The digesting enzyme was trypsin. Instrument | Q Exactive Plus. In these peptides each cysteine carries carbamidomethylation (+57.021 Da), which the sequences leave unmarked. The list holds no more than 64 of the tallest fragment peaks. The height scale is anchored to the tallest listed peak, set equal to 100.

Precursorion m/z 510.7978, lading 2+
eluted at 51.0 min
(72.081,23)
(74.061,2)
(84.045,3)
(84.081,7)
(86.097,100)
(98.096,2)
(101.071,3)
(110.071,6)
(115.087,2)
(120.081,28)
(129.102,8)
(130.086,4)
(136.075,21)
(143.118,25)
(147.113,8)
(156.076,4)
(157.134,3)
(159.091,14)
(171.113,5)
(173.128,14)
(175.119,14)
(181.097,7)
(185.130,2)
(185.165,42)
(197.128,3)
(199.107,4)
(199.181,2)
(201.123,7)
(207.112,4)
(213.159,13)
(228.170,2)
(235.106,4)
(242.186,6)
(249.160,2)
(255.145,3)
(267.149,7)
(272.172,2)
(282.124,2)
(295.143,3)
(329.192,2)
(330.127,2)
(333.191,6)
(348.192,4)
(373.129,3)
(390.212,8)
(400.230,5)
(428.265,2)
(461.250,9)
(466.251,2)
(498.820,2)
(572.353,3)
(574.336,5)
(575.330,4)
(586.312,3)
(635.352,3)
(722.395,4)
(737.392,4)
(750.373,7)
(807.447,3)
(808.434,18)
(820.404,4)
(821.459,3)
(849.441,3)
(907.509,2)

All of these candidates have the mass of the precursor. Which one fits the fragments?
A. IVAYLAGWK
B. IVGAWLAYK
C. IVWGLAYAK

A, which is IVAYLAGWK.

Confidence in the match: firm
Annotated peaks: y(1) at 147.11 | y(2) at 333.19 | y(3) at 390.21 | y(4) at 461.25 | y(5) at 574.34 | y(6) at 737.39 | y(7) at 808.43 | y(8) at 907.51 | b(2) at 213.16 | y(1)-H2O at 129.10 | y(1)-NH3 at 130.09 | a(2) at 185.17 | internal VA-CO at 143.12 | internal LA-CO at 157.13 | internal VA at 171.11 | internal LA at 185.13 | internal AY-CO at 207.11 | internal AY at 235.11 | internal AYL at 348.19 | immonium V at 72.08 | immonium K-NH3 at 84.08 | immonium L/I at 86.10 | immonium Y at 136.08 | immonium W at 159.09